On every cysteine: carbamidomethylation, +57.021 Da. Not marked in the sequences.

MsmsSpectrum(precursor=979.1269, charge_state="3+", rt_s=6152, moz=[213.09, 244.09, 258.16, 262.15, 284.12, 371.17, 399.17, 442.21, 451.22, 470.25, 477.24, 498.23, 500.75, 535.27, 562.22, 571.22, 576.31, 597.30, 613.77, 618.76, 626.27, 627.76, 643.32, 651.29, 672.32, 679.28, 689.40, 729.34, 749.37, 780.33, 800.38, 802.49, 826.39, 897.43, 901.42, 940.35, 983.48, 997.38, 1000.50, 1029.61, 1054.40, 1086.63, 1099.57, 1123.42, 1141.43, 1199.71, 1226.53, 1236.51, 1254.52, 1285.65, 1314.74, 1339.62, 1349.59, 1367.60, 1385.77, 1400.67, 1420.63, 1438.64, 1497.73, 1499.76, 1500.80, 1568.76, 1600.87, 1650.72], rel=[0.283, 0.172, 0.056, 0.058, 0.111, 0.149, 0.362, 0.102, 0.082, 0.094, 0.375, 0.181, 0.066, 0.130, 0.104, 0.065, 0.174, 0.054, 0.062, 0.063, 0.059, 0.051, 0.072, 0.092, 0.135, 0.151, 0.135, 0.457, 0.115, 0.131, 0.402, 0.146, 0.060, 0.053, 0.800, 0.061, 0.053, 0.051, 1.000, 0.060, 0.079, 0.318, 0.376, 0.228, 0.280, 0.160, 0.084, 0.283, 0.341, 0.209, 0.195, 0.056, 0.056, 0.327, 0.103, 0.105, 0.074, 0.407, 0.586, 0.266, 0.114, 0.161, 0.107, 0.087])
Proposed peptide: SGSFYHTCGGSLIAPDWVVTAGHCISR
Confidence: 99%
PTMs: only the fixed ones; Error: +1.6 ppm; Explained intensity: 75%; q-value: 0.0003
Annotated peaks: 213.09 (internal PD) | 262.15 (y2) | 284.12 (internal APD) | 399.17 (internal PDW) | 442.21 (y8-H2O 2+) | 451.22 (y8 2+) | 498.23 (internal PDWV) | 500.75 (y9 2+) | 535.27 (y4) | 562.22 (b11-H2O 2+) | 571.22 (b11 2+) | 597.30 (internal PDWVV) | 618.76 (b12-H2O 2+) | 627.76 (b12 2+) | 651.29 (a6) | 672.32 (y5) | 679.28 (b6) | 729.34 (y6) | 749.37 (y13 2+) | 780.33 (b7) | 800.38 (y7) | 901.42 (y8) | 983.48 (y9-NH3) | 997.38 (b9) | 1000.50 (y9) | 1054.40 (b10) | 1099.57 (y10) | 1123.42 (b11-H2O) | 1141.43 (b11) | 1226.53 (a12) | 1236.51 (b12-H2O) | 1254.52 (b12) | 1285.65 (y11) | 1339.62 (a13) | 1349.59 (b13-H2O) | 1367.60 (b13) | 1400.67 (y12) | 1420.63 (b14-H2O) | 1438.64 (b14) | 1497.73 (y13) | 1568.76 (y14) | 1650.72 (b16)

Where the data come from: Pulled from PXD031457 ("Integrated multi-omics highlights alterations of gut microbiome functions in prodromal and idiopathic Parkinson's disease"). Multi-omics study (metagenomics, metatranscriptomics, metabolomics and metaproteomics) of fecal microbiomes from people with Parkinson's disease, people with idiopathic REM sleep behaviour disorder (a prodrome of Parkinson's disease) and healthy controls. These runs are label-free metaproteomics of stool samples, aimed at functional differences of the gut microbiome between the groups. Recorded for this sample: organism: human gut metagenome; material: feces. enzyme=trypsin. MS instrument: Q Exactive HF.